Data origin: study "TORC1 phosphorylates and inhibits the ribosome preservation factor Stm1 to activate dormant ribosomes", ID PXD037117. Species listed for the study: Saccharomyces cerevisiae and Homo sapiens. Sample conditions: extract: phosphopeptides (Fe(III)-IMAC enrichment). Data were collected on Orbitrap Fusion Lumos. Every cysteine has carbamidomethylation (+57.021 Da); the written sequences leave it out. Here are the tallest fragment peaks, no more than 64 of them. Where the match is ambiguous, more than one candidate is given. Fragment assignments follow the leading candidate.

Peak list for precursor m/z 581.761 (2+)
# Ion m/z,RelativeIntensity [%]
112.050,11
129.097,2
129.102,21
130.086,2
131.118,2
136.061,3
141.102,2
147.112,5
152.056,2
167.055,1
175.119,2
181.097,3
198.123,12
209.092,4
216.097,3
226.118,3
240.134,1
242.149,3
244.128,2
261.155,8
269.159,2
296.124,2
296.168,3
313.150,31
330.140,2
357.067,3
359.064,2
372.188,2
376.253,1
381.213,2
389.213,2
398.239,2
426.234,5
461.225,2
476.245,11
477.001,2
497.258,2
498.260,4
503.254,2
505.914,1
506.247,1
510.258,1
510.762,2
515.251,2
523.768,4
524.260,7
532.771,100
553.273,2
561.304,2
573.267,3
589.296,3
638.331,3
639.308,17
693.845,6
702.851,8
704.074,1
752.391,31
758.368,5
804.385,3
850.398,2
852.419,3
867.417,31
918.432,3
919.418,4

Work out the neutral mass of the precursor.
1161.507 Da, i.e. (m/z − 1.00728) × 2.

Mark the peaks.
y1-H2O 129.102, y1-NH3 130.086, y1 147.112, b2-H3PO4 198.123, int. SQ 216.097, y2-NH3 244.128, y2 261.155, b3-H3PO4 313.150, int. SQN 330.140, y3-NH3 372.188, y3 389.213, b4-H3PO4 426.234, y4 476.245, y8^2+ 498.260, precursor-H3PO4^2+ 532.771, b5-H3PO4 589.296, y5 639.308, y6 752.391, b7-H3PO4 804.385, y7-NH3 850.398, y7 867.417, b8-H3PO4 918.432

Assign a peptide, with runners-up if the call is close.
1. S[Phospho]KDLYSQNK 99%

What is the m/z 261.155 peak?
The peak at m/z 261.155 belongs to y2, i.e. the last 2 residues (NK), charge 1+.

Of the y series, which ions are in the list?
y1, y2, y3, y4, y5, y6, y7 and y8.